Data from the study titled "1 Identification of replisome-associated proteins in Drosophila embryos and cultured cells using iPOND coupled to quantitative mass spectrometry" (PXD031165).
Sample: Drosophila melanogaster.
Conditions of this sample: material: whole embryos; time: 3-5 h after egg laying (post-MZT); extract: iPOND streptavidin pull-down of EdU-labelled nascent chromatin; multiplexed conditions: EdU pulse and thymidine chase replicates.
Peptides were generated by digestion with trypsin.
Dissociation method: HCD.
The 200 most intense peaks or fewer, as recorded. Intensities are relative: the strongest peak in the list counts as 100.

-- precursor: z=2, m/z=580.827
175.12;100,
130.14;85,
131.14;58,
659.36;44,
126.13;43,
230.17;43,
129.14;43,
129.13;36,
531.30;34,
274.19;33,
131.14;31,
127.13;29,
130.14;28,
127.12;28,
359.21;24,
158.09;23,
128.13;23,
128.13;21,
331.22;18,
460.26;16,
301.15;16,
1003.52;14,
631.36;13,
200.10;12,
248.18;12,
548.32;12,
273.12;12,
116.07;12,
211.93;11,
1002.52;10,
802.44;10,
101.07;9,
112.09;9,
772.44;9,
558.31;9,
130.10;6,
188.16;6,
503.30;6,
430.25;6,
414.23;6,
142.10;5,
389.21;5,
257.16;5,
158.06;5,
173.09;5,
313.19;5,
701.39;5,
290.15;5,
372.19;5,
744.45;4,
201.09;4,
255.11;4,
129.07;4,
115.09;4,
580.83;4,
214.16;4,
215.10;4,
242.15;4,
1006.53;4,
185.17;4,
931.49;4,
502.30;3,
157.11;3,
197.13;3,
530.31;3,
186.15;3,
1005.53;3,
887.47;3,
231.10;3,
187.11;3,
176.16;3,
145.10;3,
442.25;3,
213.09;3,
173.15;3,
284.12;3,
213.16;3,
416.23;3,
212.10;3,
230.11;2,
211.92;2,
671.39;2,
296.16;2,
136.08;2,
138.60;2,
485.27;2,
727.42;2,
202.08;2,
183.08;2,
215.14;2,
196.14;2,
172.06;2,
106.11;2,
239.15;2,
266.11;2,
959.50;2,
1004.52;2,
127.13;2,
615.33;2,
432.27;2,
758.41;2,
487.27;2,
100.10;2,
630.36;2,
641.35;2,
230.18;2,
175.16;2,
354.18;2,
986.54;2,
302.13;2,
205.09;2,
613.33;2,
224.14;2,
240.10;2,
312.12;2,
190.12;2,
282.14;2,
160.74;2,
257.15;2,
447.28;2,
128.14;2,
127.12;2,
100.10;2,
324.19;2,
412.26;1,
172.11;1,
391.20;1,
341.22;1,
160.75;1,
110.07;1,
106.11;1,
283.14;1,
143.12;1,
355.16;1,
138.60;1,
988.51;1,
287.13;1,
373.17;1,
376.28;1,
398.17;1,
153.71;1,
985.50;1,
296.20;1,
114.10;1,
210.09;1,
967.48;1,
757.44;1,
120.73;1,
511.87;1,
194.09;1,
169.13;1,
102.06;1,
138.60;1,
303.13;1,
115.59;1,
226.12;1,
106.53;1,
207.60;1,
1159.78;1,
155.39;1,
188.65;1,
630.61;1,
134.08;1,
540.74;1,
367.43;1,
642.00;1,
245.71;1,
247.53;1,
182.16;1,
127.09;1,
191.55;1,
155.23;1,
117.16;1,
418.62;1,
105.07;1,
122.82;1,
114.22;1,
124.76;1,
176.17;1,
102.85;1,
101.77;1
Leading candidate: (tmt)-ETAQLVDR (99%)
Modified residues: a TMT 6/10/11-plex tag on the N-terminus
Monoisotopic mass: 1159.6400 Da
Explained intensity: 73%
From protein: Protein suppressor of forked (su(f), P25991)
Position in protein: 555-562
Neutral mass: 1159.639 Da
Peak identities:
* 175.12 = y1
* 130.14 = reporter
* 131.14 = reporter
* 659.36 = b4
* 126.13 = reporter
* 230.17 = tag ion
* 129.14 = reporter
* 129.13 = reporter
* 531.30 = b3
* 131.14 = reporter
* 127.13 = reporter
* 130.14 = reporter
* 127.12 = reporter
* 359.21 = b1
* 158.09 = y1-NH3
* 128.13 = reporter
* 128.13 = reporter
* 331.22 = a1
* 460.26 = b2
* 301.15 = TAQ internal
* 631.36 = a4
* 200.10 = AQ internal
* 273.12 = y2-NH3
* 802.44 = y7
* 101.07 = imm. Q
* 112.09 = imm. R-NH3
* 772.44 = b5
* 503.30 = a3
* 414.23 = TAQL internal
* 389.21 = y3
* 173.09 = TA internal
* 313.19 = AQL internal
* 701.39 = y6
* 290.15 = y2
* 372.19 = y3-NH3
* 744.45 = a5
* 580.83 = precursor(2+)
* 214.16 = QL-CO internal
* 215.10 = VD internal
* 242.15 = QL internal
* 185.17 = LV-CO internal
* 502.30 = y4
* 157.11 = y1-H2O
* 187.11 = VD-CO internal
* 145.10 = TA-CO internal
* 442.25 = b2-H2O
* 213.16 = LV internal
* 485.27 = y4-NH3
* 127.13 = reporter
* 432.27 = a2
* 630.36 = y5
* 641.35 = b4-H2O
* 986.54 = b7
* 613.33 = y5-NH3
* 128.14 = reporter
* 127.12 = reporter
* 412.26 = AQLV internal
* 172.11 = AQ-CO internal
* 341.22 = QLV internal
* 283.14 = TAQ-H2O internal
* 102.06 = imm. E